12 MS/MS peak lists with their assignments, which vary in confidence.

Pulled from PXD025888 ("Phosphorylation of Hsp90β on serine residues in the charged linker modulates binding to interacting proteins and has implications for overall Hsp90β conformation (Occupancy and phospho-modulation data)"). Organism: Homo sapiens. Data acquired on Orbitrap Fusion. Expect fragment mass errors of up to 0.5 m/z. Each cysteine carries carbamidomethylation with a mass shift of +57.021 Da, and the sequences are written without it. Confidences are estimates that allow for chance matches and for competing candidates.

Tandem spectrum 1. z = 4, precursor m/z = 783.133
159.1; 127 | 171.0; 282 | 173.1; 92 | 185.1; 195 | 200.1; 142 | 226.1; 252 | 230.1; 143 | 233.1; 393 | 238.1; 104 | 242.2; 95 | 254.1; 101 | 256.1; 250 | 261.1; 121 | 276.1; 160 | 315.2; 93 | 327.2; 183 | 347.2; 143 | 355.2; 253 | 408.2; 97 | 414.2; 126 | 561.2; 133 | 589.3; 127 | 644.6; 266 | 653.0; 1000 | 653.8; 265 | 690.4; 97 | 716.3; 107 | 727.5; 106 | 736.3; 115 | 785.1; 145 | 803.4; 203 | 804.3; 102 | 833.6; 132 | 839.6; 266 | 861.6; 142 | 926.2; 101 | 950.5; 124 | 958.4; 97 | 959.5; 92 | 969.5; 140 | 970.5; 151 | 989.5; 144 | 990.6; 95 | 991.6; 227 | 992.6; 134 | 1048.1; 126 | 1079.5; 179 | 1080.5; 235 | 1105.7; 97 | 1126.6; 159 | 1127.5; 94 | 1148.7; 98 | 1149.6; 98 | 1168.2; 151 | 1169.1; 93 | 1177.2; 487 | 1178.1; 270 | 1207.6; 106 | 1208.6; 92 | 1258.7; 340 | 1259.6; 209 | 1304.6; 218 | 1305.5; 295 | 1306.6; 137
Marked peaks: 256.1 = y2+; 327.2 = y3+; 414.2 = y4+; 561.2 = y5+; 690.4 = y6+; 803.4 = y7+; 989.5 = y8+; 1126.6 = y9+; 861.6 = y14++; 926.2 = y15++; 991.6 = y16++; 1048.1 = y17++; 1148.7 = y19++; 1177.2 = y20++; 1258.7 = y21++; 839.6 = y21+++; 171.0 = b2+; 1168.2 = y20-H2O++; 254.1 = b3-H2O+; 355.2 = b4-H2O+; 159.1 = immonium W; 804.3 = y7+ 13C; 990.6 = y8+ 13C; 1127.5 = y9+ 13C
Putative peptide: VATTAGLYGSNLMEHTEIDHWLEFSATK[Label:13C(6)15N(2)]
Posterior probability: 0.99
Taxon: Homo sapiens

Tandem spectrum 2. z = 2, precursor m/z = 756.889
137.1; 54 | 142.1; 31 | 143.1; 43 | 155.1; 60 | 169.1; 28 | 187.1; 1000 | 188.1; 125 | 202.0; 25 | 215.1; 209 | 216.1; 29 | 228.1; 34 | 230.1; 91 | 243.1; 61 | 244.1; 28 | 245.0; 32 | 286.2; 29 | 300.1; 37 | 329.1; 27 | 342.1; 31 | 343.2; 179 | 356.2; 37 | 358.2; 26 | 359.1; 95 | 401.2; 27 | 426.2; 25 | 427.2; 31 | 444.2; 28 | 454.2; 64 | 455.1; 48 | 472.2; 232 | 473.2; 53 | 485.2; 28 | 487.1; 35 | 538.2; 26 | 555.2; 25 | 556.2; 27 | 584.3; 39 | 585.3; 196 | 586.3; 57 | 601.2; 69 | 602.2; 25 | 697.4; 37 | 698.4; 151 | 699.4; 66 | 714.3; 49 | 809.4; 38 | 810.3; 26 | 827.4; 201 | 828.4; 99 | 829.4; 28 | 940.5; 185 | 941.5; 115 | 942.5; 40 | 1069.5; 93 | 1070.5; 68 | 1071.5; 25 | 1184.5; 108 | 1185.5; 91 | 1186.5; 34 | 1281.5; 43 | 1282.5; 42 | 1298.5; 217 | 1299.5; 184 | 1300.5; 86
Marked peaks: 155.1 = y1+; 286.2 = y2+; 343.2 = y3+; 472.2 = y4+; 585.3 = y5+; 698.4 = y6+; 827.4 = y7+; 940.5 = y8+; 1069.5 = y9+; 1184.5 = y10+; 1298.5 = y11+; 215.1 = b2+; 329.1 = b3+; 444.2 = b4+; 137.1 = y1-H2O+; 454.2 = y4-H2O+; 809.4 = y7-H2O+; 1281.5 = y11-NH3+; 426.2 = b4-H2O+; 427.2 = b4-NH3+; 555.2 = b5-H2O+; 556.2 = b5-NH3+; 187.1 = a2+; 473.2 = y4+ 13C; 586.3 = y5+ 13C; 699.4 = y6+ 13C; 828.4 = y7+ 13C; 941.5 = y8+ 13C; 1070.5 = y9+ 13C; 1185.5 = y10+ 13C; 1282.5 = y11-NH3+ 13C; 1299.5 = y11+ 13C
Putative peptide: TLNDELEIIEGMK[Label:13C(6)15N(2)]
Posterior probability: 0.99
Taxon: Homo sapiens

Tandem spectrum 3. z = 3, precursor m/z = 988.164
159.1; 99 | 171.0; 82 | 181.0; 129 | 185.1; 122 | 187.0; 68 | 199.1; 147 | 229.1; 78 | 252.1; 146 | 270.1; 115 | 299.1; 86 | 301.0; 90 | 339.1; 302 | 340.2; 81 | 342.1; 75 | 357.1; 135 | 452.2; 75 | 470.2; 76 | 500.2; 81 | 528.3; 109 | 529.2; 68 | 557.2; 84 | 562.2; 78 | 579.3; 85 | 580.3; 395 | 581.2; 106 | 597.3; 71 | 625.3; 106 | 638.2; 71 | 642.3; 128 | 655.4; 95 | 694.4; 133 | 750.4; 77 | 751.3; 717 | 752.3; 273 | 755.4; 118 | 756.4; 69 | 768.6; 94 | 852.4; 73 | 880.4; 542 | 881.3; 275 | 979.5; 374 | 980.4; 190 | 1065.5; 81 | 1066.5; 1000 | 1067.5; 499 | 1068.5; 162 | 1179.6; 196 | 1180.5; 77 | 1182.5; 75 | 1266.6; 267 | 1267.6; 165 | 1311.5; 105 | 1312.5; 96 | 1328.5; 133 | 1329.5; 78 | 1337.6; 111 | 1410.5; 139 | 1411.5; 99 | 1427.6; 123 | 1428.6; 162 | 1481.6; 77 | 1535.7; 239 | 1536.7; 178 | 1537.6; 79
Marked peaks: 185.1 = y1+; 299.1 = y2+; 580.3 = y5+; 694.4 = y6+; 751.3 = y7+; 880.4 = y8+; 979.5 = y9+; 1066.5 = y10+; 1179.6 = y11+; 1266.6 = y12+; 1337.6 = y13+; 1535.7 = y15+; 768.6 = y15++; 229.1 = b2+; 342.1 = b3+; 528.3 = b4+; 642.3 = b5+; 755.4 = b6+; 1328.5 = b11+; 1427.6 = b12+; 562.2 = y5-H2O+; 852.4 = b7-NH3+; 1182.5 = b10-NH3+; 1410.5 = b12-NH3+; 500.2 = a4+; 1311.5 = b11-NH3+ or y24++; 159.1 = immonium W; 581.2 = y5+ 13C; 752.3 = y7+ 13C; 756.4 = b6+ 13C; 881.3 = y8+ 13C; 980.4 = y9+ 13C; 1067.5 = y10+ 13C; 1180.5 = y11+ 13C; 1267.6 = y12+ 13C; 1329.5 = b11+ 13C; 1411.5 = b12-NH3+ 13C; 1536.7 = y15+ 13C
Putative peptide: LDLWNLNNDTEVPTASISVEGNPALNR[Label:13C(6)15N(4)]
Posterior probability: 0.99
Taxon: Homo sapiens

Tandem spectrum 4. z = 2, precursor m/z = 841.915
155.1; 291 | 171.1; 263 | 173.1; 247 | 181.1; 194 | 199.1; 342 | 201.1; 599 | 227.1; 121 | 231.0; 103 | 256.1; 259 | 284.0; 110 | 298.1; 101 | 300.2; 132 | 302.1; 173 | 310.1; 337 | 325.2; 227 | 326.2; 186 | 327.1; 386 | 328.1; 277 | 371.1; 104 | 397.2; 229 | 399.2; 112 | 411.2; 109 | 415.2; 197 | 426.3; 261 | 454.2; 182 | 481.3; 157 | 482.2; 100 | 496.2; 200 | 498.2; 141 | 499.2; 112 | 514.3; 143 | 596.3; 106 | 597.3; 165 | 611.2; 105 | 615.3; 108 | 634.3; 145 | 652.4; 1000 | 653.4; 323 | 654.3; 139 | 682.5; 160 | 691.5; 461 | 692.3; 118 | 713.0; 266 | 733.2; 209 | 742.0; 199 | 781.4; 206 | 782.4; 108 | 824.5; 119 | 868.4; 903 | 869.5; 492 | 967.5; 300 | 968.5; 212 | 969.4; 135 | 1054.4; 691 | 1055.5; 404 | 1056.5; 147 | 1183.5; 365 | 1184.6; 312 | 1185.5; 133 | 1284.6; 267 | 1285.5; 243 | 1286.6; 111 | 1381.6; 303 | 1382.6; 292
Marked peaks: 155.1 = y1+; 256.1 = y2+; 327.1 = y3+; 426.3 = y4+; 652.4 = y6+; 781.4 = y7+; 868.4 = y8+; 967.5 = y9+; 1054.4 = y10+; 1183.5 = y11+; 1284.6 = y12+; 1381.6 = y13+; 691.5 = y13++; 742.0 = y14++; 201.1 = b2+; 302.1 = b3+; 399.2 = b4+; 310.1 = y3-NH3+; 634.3 = y6-H2O+; 284.0 = b3-H2O+; 611.2 = b6-H2O+; 173.1 = a2+; 371.1 = a4+; 653.4 = y6+ 13C; 782.4 = y7+ 13C; 869.5 = y8+ 13C; 968.5 = y9+ 13C; 1055.5 = y10+ 13C; 1184.6 = y11+ 13C; 1285.5 = y12+ 13C; 1382.6 = y13+ 13C
Putative peptide: AETPTESVSEPEVATK[Label:13C(6)15N(2)]
Posterior probability: 0.99
Taxon: Homo sapiens

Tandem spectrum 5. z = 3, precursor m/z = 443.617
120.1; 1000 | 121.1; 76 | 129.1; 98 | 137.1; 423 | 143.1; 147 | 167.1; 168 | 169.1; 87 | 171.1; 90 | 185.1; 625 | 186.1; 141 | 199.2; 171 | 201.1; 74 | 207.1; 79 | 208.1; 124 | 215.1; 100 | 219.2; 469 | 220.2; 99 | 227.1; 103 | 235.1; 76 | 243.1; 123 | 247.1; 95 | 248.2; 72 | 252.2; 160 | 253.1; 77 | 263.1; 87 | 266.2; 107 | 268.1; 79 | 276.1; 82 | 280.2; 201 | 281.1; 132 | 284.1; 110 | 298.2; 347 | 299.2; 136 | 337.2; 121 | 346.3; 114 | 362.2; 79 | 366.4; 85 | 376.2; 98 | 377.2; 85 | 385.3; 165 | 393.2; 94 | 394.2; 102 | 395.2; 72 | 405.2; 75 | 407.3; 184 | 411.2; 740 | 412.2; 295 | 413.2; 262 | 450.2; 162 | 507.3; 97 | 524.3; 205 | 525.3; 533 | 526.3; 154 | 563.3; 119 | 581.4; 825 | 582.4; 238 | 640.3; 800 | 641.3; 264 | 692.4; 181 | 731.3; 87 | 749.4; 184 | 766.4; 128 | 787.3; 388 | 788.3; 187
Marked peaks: 185.1 = y1+; 298.2 = y2+; 411.2 = y3+; 524.3 = y4+; 581.4 = y5+; 766.4 = y7+; 208.1 = b2+; 337.2 = b3+; 169.1 = b3++; 450.2 = b4+; 563.3 = b5+; 167.1 = y1-H2O+; 280.2 = y2-H2O+; 393.2 = y3-H2O+; 692.4 = y6-NH3+; 749.4 = y7-NH3+; 394.2 = y3-NH3+ or b8-H2O++; 507.3 = y4-NH3+ or b10-H2O++; 582.4 = y5+ 13C
Putative peptide: AK[Label:13C(6)15N(2)]ELLGQGLLLR[Label:13C(6)15N(4)]
Posterior probability: 0.99

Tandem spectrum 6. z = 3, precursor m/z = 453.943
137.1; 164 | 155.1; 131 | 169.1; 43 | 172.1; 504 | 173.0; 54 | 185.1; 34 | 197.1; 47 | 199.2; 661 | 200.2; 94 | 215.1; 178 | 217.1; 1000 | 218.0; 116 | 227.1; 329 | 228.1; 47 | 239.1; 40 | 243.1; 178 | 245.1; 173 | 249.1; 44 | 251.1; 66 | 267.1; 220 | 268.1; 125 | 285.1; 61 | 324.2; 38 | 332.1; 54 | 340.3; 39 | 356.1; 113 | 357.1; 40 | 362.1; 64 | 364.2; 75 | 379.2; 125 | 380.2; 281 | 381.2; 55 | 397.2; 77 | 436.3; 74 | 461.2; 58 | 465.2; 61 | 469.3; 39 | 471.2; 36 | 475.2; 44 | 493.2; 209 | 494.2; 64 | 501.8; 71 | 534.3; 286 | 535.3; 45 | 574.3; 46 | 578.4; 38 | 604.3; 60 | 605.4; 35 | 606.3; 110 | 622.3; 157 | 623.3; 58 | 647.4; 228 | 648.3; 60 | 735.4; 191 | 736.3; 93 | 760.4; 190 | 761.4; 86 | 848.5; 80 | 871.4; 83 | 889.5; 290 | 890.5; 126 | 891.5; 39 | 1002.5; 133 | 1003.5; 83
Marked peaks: 155.1 = y1+; 268.1 = y2+; 397.2 = y3+; 199.2 = y3++; 534.3 = y4+; 647.4 = y5+; 324.2 = y5++; 760.4 = y6+; 889.5 = y7+; 1002.5 = y8+; 501.8 = y8++; 245.1 = b2+; 471.2 = b4+; 137.1 = y1-H2O+; 251.1 = y2-NH3+; 379.2 = y3-H2O+; 380.2 = y3-NH3+; 871.4 = y7-H2O+; 227.1 = b2-H2O+; 217.1 = a2+; 493.2 = y8-NH3++ or y8-H2O++; 606.3 = y10-NH3++ or y10-H2O++; 381.2 = y3-NH3+ 13C; 535.3 = y4+ 13C; 648.3 = y5+ 13C; 761.4 = y6+ 13C; 890.5 = y7+ 13C; 1003.5 = y8+ 13C
Putative peptide: MLLLEILHEIK[Label:13C(6)15N(2)]
Posterior probability: 0.99
Taxon: Homo sapiens

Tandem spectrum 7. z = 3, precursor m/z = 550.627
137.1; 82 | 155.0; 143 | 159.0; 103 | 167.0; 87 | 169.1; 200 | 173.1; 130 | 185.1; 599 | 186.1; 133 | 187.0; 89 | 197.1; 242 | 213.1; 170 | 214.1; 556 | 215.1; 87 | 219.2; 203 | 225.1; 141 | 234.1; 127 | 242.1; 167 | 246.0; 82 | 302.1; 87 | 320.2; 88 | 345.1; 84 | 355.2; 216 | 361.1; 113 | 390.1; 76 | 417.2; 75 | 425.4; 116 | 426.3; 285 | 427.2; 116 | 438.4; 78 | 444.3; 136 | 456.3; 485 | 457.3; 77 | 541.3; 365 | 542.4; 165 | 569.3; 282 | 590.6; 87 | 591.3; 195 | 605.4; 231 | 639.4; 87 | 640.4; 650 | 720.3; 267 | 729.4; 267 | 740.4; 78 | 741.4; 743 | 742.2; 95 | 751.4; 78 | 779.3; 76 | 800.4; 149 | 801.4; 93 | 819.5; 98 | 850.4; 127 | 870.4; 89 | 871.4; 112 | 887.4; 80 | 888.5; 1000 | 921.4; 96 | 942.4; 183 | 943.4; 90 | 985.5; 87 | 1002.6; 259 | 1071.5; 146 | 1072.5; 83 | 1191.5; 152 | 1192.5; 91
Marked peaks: 185.1 = y1+; 456.3 = y4+; 569.3 = y5+; 729.4 = y6+; 800.4 = y7+; 871.4 = y8+; 942.4 = y9+; 1071.5 = y10+; 242.1 = b2+; 779.3 = b7+; 390.1 = b7++; 850.4 = b8+; 921.4 = b9+; 541.3 = b10++; 167.0 = y1-H2O+; 438.4 = y4-H2O+; 1191.5 = y11-NH3+; 225.1 = b2-NH3+; 214.1 = a2+; 751.4 = a7+; 355.2 = y3+ or b3+; 639.4 = b12-H2O++ or y12-H2O++; 457.3 = y4+ 13C; 801.4 = y7+ 13C; 943.4 = y9+ 13C; 1072.5 = y10+ 13C; 1192.5 = y11-NH3+ 13C
Putative peptide: LQISHEAAACITGLR[Label:13C(6)15N(4)]
Posterior probability: 0.99
Taxon: Homo sapiens

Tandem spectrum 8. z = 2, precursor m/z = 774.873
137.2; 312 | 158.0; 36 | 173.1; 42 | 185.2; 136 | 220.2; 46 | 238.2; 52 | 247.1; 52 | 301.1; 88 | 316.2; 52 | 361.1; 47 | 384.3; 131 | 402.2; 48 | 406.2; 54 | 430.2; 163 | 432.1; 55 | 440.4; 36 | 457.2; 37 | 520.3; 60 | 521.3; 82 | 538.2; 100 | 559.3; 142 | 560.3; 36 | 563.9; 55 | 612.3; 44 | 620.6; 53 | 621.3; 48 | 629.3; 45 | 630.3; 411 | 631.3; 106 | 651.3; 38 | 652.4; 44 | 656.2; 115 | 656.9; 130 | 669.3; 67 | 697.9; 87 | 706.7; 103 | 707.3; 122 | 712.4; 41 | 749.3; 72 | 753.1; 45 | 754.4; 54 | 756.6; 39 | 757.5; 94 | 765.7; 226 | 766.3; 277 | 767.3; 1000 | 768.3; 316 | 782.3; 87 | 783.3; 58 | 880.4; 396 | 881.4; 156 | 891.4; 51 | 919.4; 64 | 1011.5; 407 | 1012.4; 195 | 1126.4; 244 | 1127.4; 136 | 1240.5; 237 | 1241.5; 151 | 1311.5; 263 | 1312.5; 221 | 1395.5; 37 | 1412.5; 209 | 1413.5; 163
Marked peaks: 185.2 = y1+; 316.2 = y2+; 430.2 = y3+; 559.3 = y4+; 630.3 = y5+; 767.3 = y6+; 384.3 = y6++; 880.4 = y7+; 1011.5 = y8+; 1126.4 = y9+; 563.9 = y9++; 1240.5 = y10+; 1311.5 = y11+; 656.2 = y11++; 1412.5 = y12+; 706.7 = y12++; 238.2 = b2+; 538.2 = b5+; 669.3 = b6+; 782.3 = b7+; 919.4 = b8+; 749.3 = y6-H2O+; 1395.5 = y12-NH3+; 697.9 = y12-H2O++; 220.2 = b2-H2O+; 406.2 = b4-NH3+; 520.3 = b5-H2O+; 521.3 = b5-NH3+; 651.3 = b6-H2O+; 652.4 = b6-NH3+; 754.4 = a7+; 891.4 = a8+; 765.7 = p-H2O++; 560.3 = y4+ 13C; 631.3 = y5+ 13C; 768.3 = y6+ 13C; 881.4 = y7+ 13C; 1012.4 = y8+ 13C; 1127.4 = y9+ 13C; 1241.5 = y10+ 13C; 1312.5 = y11+ 13C; 1413.5 = y12+ 13C
Putative peptide: K[Label:13C(6)15N(2)]TANDMIHAENMR[Label:13C(6)15N(4)]
Posterior probability: 0.99
Taxon: Homo sapiens

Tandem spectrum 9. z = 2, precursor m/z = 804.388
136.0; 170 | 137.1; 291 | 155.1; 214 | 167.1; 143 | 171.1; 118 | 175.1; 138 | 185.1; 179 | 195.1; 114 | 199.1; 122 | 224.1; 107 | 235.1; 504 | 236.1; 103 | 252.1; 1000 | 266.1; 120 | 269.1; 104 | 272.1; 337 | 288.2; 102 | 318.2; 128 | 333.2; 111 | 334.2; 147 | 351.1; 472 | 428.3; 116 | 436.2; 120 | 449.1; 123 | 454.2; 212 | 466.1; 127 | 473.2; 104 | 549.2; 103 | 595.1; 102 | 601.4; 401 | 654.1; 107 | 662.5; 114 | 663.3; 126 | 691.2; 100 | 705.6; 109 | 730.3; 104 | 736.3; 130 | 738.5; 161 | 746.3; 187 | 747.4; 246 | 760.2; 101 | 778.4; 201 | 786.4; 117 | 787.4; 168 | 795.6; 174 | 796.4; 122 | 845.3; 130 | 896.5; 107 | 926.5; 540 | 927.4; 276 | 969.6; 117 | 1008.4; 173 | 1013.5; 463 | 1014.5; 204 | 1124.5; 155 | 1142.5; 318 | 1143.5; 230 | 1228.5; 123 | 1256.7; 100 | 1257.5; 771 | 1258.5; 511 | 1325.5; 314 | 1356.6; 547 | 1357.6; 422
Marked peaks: 185.1 = y1+; 454.2 = y4+; 601.4 = y5+; 730.3 = y6+; 926.5 = y8+; 1013.5 = y9+; 1142.5 = y10+; 1257.5 = y11+; 1356.6 = y12+; 747.4 = y13++; 252.1 = b2+; 351.1 = b3+; 466.1 = b4+; 595.1 = b5+; 167.1 = y1-H2O+; 436.2 = y4-H2O+; 1124.5 = y10-H2O+; 235.1 = b2-NH3+; 333.2 = b3-H2O+; 334.2 = b3-NH3+; 449.1 = b4-NH3+; 224.1 = a2+; 795.6 = p-H2O++; 927.4 = y8+ 13C; 1014.5 = y9+ 13C; 1143.5 = y10+ 13C; 1258.5 = y11+ 13C; 1357.6 = y12+ 13C
Putative peptide: NHVDESPVEFPATR[Label:13C(6)15N(4)]
Posterior probability: 0.99
Taxon: Homo sapiens

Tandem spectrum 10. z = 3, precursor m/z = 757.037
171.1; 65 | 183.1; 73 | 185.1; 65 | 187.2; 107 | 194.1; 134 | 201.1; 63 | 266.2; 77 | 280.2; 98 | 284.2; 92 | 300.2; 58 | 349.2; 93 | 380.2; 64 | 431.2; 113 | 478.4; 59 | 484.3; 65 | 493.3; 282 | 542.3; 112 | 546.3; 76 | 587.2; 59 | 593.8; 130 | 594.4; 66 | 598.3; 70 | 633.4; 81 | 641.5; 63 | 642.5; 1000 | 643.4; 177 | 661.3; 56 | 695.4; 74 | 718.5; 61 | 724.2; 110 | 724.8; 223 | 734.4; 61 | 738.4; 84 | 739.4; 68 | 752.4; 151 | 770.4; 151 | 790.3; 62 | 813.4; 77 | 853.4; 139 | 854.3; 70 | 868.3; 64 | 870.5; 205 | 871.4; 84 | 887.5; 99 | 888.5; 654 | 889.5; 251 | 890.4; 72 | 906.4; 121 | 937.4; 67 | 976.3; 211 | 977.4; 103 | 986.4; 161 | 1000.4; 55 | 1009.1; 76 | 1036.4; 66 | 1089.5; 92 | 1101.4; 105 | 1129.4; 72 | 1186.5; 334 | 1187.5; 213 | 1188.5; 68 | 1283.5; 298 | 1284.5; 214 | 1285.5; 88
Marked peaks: 284.2 = y2+; 431.2 = y3+; 546.3 = y4+; 661.3 = y5+; 790.3 = y6+; 976.3 = y8+; 1089.5 = y9+; 1186.5 = y10+; 593.8 = y10++; 1283.5 = y11+; 642.5 = y11++; 868.3 = y16++; 280.2 = b2+; 986.4 = b9+; 542.3 = b10++; 266.2 = y2-H2O+; 633.4 = y11-H2O++; 349.2 = b3-H3PO4+; 587.2 = b5-H2O+; 695.4 = b7-H3PO4+; 752.4 = b8-H3PO4+; 888.5 = b9-H3PO4+; 493.3 = b10-H3PO4++; 598.3 = b12-H3PO4++; 813.4 = b16-H3PO4++; 853.4 = b16-H2O++; 1009.1 = b19-H3PO4++; 977.4 = y8+ 13C; 1187.5 = y10+ 13C; 1284.5 = y11+ 13C
Putative peptide: R[Label:13C(6)15N(4)]LS[Phospho]SASTGK[Label:13C(6)15N(2)]PPLSVEDDFEK[Label:13C(6)15N(2)]
Posterior probability: 0.60
Could also be: R[Label:13C(6)15N(4)]LSS[Phospho]ASTGK[Label:13C(6)15N(2)]PPLSVEDDFEK[Label:13C(6)15N(2)] - 0.25; R[Label:13C(6)15N(4)]LSSAS[Phospho]TGK[Label:13C(6)15N(2)]PPLSVEDDFEK[Label:13C(6)15N(2)] - 0.10
Too few site-determining ions to place the modification firmly.

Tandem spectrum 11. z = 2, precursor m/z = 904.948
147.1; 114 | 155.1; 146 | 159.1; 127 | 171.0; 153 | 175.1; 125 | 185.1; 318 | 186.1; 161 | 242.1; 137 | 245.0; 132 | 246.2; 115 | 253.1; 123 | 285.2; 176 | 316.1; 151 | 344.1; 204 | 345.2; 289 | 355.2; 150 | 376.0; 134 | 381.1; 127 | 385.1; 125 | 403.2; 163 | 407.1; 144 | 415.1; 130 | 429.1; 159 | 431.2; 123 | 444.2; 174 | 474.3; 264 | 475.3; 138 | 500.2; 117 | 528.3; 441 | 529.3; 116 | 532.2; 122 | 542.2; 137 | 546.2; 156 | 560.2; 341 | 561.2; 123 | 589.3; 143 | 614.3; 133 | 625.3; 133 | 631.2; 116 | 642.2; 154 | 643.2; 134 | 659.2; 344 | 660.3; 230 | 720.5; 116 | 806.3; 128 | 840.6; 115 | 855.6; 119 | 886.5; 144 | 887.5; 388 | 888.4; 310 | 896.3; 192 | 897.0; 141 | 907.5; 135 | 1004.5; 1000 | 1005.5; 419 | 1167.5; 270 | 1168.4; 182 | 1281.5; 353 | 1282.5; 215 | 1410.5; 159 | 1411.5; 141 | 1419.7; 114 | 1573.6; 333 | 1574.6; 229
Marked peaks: 185.1 = y1+; 415.1 = y3+; 806.3 = y6+; 907.5 = y7+; 1004.5 = y8+; 1167.5 = y9+; 1281.5 = y10+; 1410.5 = y11+; 1573.6 = y12+; 642.2 = b5+; 381.1 = b3-H2O+; 500.2 = a4+; 614.3 = a5+; 528.3 = y4+ or b4+; 625.3 = b5-NH3+ or y5-H2O+; 1005.5 = y8+ 13C; 1168.4 = y9+ 13C; 1282.5 = y10+ 13C; 1411.5 = y11+ 13C; 1574.6 = y12+ 13C
Putative peptide: K[Label:13C(6)15N(2)]VYENYPTYDLTER[Label:13C(6)15N(4)]
Posterior probability: 0.99
Taxon: Homo sapiens

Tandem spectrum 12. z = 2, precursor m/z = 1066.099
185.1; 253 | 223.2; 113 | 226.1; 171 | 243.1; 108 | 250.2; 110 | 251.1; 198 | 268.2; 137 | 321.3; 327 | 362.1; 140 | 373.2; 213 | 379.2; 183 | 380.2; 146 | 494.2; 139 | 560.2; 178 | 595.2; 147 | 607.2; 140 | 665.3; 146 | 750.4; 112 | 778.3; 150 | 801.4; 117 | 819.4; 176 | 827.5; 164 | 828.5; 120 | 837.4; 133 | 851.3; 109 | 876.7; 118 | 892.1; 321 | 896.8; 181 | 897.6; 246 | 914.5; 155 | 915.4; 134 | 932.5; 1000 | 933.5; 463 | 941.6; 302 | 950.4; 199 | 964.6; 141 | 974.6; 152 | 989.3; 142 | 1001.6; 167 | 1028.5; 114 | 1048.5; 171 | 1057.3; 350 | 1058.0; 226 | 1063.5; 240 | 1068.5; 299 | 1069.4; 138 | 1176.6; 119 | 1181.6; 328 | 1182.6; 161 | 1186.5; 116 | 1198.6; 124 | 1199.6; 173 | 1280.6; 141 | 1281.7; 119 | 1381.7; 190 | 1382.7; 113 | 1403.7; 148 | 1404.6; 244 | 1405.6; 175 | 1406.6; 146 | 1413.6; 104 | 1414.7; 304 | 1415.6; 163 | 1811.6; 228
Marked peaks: 268.2 = y2+; 560.2 = y4+; 932.5 = y7+; 1068.5 = y8+; 1181.6 = y9+; 1280.6 = y10+; 1381.7 = y11+; 819.4 = y13++; 941.6 = y15++; 250.2 = b2+; 379.2 = b3+; 494.2 = b4+; 750.4 = b6+; 851.3 = b7+; 950.4 = b8+; 1063.5 = b9+; 1199.6 = b10+; 251.1 = y2-NH3+; 362.1 = b3-NH3+; 1057.3 = p-H2O++; 933.5 = y7+ 13C; 1069.4 = y8+ 13C; 1281.7 = y10+ 13C; 1382.7 = y11+ 13C
Putative peptide: LK[Label:13C(6)15N(2)]EDQQTVLK[Label:13C(6)15N(2)]PQFYEIK[Label:13C(6)15N(2)]
Posterior probability: 0.99
Taxon: Homo sapiens